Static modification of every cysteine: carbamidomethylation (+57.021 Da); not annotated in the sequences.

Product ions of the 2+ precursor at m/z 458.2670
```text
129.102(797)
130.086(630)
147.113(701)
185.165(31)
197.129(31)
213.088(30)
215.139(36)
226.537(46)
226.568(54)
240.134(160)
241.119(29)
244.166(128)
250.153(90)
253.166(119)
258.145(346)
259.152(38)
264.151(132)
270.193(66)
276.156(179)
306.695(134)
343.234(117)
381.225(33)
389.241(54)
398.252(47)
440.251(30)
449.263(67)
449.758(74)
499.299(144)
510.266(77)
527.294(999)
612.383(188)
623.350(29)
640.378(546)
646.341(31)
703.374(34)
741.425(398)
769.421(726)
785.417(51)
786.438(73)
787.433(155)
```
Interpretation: IRQEIEK
How sure: 0.99
PTMs: none; Formula: C39H70N12O13; Calculated monoisotopic mass: 914.5185 Da; Bond coverage: 5 of 6; From protein: tRNA nucleotidyltransferase/poly(A) polymerase (Ferpe_1431, H9UDA9); Residues: 668-674
What each peak is:
129.102 y1-18
130.086 y1-17
147.113 y1
253.166 b2-17
258.145 y2-18
264.151 b4^2
270.193 b2
276.156 y2
381.225 b3-17
389.241 y3
398.252 b3
449.263 precursor-18^2
449.758 precursor-17^2
499.299 a4
510.266 b4-17
527.294 b4
612.383 a5
623.350 b5-17
640.378 b5
646.341 y5
741.425 a6
769.421 b6
785.417 y6-17

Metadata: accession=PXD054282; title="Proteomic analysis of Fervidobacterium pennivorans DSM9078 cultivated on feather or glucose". Sample origin: Fervidobacterium pennivorans DSM 9078. Recorded for this sample: strain: DSM 9078; genome: CP003260. Digestion: trypsin. MS instrument: Orbitrap Exploris 480.